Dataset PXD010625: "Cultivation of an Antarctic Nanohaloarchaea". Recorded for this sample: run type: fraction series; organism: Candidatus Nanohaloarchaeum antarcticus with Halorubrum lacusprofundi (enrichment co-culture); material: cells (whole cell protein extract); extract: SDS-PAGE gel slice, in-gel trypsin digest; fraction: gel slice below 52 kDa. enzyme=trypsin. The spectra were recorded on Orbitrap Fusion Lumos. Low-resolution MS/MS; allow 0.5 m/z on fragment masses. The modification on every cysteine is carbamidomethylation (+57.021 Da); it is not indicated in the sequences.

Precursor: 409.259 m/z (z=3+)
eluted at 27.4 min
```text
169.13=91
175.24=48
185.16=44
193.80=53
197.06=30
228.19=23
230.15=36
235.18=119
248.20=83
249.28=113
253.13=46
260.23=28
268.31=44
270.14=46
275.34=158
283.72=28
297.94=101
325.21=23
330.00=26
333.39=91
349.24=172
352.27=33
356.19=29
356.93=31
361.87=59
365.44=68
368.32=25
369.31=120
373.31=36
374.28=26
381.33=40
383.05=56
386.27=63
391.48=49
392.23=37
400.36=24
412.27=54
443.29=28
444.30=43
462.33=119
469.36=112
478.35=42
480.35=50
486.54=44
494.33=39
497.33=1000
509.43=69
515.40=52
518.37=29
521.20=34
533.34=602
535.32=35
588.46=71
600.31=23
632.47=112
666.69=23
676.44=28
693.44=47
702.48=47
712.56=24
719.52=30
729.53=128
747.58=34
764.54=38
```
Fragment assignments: y2 +TK (248.20) | y3 +T (349.24) | y4 +L (462.33) | y5 +A (533.34) | y6 +V (632.47) | y7 +P (729.53) | b2 +IR (270.14) | b3 +V (369.31) | b4 +Q (497.33) | b4^2 (249.28) | b5^2 +P (297.94) | b6 +V (693.44) | b7 +A (764.54) | y2-H2O (230.15) | y4-H2O (444.30) | b3-NH3 (352.27) | b4-NH3 (480.35) | a4 (469.36)
Proposed peptides:
1. IRVQPVALTTK: 99%
PTMs: none
Elemental formula: C55H100N16O15
Theoretical neutral mass: 1224.7554 Da
Bonds covered: 8 of 10
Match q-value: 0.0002
Order taken from the database: I1-R2, T10-K11